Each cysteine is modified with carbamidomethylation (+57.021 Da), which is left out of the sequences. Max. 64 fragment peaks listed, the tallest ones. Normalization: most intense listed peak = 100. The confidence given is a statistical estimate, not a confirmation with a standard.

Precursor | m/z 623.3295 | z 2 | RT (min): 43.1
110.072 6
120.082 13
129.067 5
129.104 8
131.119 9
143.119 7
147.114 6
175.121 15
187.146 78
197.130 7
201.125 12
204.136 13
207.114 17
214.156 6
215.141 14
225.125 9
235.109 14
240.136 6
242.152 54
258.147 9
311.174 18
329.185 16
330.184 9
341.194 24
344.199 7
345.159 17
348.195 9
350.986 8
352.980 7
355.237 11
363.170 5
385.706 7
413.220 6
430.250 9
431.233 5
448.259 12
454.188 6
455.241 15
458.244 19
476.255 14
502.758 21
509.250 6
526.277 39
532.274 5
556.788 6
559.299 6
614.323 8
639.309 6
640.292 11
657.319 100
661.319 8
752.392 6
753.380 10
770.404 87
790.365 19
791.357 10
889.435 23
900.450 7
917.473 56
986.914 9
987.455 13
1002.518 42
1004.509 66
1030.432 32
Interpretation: AGLSFIMANHGK - almost certain
PTMs: none
Chemical formula: C55H88N16O15S
Monoisotopic mass: 1244.6336 Da
Precursor mass error: +8.7 ppm
Share of listed intensity explained: 65%
Backbone bonds with an ion: 10 of 11
Protein's organism: Homo sapiens
Order not shown by the fragments: A1-G2
Annotated peaks: 110.072 (immonium H), 120.082 (immonium F), 129.067 (b2), 129.104 (y1-H2O), 147.114 (y1), 201.125 (LS internal), 204.136 (y2), 207.114 (SF-CO internal), 214.156 (a3), 235.109 (SF internal), 240.136 (GLS-H2O internal), 242.152 (b3), 258.147 (GLS internal), 311.174 (b4-H2O), 329.185 (b4), 330.184 (LSF-H2O internal), 341.194 (y3), 348.195 (LSF internal), 385.706 (y7++), 448.259 (a5), 454.188 (MANH internal), 455.241 (y4), 458.244 (b5-H2O), 476.255 (b5), 502.758 (y9++), 509.250 (y5-NH3), 526.277 (y5), 559.299 (y10++), 614.323 (precursor-H2O++), 640.292 (y6-NH3), 657.319 (y6), 753.380 (y7-NH3), 770.404 (y7), 900.450 (y8-NH3), 917.473 (y8), 1004.509 (y9)

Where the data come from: Sample: Homo sapiens. The experiment used HCD for fragmentation.